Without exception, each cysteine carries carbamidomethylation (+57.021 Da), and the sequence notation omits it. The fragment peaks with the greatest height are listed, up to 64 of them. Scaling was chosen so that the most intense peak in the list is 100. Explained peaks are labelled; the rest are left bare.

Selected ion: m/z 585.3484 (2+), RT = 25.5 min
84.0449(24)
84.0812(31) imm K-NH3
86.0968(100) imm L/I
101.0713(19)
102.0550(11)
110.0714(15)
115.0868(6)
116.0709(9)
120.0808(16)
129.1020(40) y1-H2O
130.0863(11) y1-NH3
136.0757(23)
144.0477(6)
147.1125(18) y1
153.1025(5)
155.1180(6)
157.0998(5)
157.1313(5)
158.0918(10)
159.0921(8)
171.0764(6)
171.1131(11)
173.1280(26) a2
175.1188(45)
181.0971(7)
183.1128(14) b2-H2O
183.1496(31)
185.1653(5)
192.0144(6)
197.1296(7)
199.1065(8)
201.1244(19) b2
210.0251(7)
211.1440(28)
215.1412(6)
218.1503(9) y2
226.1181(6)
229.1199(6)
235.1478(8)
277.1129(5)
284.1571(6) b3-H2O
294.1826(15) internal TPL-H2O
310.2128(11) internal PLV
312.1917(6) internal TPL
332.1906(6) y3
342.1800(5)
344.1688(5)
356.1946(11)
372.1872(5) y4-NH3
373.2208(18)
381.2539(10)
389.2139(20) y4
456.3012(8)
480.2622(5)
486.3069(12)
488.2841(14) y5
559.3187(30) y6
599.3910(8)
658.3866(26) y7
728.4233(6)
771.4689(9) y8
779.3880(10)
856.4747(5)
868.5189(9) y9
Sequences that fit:
- LSTPLVAVGNAK (confidence 99%)
Chemical formula: C52H92N14O16 | Monoisotopic mass: 1168.6816 Da | Precursor mass error: +0.6 ppm | Bonds covered: 10 of 11 | From protein: CLIP-associating protein 2 (Clasp2, Q8BRT1) | Position in protein: 435-446 | Measured neutral mass: 1168.682 Da | Order not shown by the fragments: L1-S2

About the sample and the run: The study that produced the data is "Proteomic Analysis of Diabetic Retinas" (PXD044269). The material is from Mus musculus. Sample details: strain: C57BL/6J; material: retina; extract: global proteome (no glycan enrichment). Proteins were digested with trypsin. Acquisition details: instrument LTQ Orbitrap Velos, fragmentation HCD.